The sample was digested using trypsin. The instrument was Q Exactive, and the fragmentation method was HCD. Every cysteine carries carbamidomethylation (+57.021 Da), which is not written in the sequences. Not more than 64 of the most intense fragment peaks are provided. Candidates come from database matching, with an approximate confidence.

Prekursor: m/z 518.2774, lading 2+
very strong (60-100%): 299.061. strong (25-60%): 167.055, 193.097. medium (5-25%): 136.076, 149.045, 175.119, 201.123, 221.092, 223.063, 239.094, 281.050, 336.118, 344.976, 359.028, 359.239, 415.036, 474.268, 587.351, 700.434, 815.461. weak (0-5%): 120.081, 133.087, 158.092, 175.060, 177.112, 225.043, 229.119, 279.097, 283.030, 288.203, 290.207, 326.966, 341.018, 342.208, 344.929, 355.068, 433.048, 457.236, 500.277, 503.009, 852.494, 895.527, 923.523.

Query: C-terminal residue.
Residue: arginine (R).

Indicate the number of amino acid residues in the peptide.
The peptide is 9 residues long.

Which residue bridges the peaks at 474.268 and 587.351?
Observed difference: 113.083. Matching residue: leucine or isoleucine (L/I). Residue mass: 113.084.

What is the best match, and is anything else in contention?
GYDILDLAR
How sure: very strong

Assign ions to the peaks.
- 175.119: y(1)
- 359.239: y(3)
- 474.268: y(4)
- 587.351: y(5)
- 700.434: y(6)
- 815.461: y(7)
- 221.092: b(2)
- 336.118: b(3)
- 158.092: y(1)-NH3
- 457.236: y(4)-NH3
- 193.097: a(2)
- 136.076: Y immonium

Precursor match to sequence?
Taking 518.2771 as the calculated m/z, the error equals +0.6 ppm.

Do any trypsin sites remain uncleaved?
No missed sites.

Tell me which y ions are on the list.
y1, y3, y4, y5, y6 and y7.

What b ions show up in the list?
b2 and b3.